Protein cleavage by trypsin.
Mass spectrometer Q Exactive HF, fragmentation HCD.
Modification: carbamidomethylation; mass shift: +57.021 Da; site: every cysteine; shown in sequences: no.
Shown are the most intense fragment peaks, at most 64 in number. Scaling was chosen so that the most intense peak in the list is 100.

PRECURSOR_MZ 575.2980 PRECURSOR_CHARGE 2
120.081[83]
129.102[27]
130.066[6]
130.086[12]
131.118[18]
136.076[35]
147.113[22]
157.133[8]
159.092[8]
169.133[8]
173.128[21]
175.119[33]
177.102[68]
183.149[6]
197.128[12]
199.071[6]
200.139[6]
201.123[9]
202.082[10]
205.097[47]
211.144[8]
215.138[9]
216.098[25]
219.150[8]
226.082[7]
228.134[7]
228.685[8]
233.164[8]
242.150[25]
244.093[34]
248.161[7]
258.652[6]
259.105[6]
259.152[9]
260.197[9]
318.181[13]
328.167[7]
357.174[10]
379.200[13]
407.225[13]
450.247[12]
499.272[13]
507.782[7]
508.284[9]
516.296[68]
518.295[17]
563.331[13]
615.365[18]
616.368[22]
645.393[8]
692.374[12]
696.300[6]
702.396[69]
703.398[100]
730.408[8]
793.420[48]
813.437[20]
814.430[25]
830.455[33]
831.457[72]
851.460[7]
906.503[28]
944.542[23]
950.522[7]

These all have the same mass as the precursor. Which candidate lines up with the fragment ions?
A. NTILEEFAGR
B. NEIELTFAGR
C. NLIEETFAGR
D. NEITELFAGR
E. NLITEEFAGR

D
The b and y ions that match come to 3 for A, 6 for B, 3 for C, 8 for D and 3 for E.

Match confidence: 99%
Peak identities:
mz,ion
175.12,y1
450.25,y4
563.33,y5
692.37,y6
793.42,y7
906.50,y8
244.09,b2
357.17,b3
226.08,b2-H2O
216.10,a2
120.08,F immonium